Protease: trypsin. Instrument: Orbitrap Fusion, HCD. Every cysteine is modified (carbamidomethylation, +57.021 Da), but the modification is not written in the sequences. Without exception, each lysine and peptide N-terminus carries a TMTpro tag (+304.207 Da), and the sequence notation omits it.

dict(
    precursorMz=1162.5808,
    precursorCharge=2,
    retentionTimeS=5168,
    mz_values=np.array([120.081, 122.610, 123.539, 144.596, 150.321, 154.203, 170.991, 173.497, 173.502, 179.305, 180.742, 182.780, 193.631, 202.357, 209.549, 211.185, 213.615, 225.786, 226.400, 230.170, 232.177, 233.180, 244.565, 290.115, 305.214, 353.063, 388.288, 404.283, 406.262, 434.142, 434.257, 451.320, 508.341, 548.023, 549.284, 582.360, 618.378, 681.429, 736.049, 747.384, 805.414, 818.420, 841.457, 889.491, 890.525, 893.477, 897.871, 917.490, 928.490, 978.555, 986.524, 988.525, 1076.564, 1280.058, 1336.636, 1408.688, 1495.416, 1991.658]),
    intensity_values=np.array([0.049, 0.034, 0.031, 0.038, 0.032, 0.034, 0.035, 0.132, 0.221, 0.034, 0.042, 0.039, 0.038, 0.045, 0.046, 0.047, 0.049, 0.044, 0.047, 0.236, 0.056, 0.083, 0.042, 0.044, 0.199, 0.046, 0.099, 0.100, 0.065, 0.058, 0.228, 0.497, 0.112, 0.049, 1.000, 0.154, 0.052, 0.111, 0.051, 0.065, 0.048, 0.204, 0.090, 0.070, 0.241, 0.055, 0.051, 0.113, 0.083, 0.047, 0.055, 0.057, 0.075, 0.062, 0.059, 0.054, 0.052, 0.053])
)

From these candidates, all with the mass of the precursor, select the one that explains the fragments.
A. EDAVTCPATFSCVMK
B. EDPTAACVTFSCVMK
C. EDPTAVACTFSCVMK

C

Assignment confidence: 0.99
Matched peaks: b2 549.284 | y1 451.320 | b1 434.257 | b5 818.420 | whole tag 305.214 | y2 582.360 | b6 917.490 | y3 681.429 | y4 841.457 | y5 928.490 | a6 889.491 | b4 747.384 | a1 406.262 | y8 1336.636 | b7 988.525 | imm(F) 120.081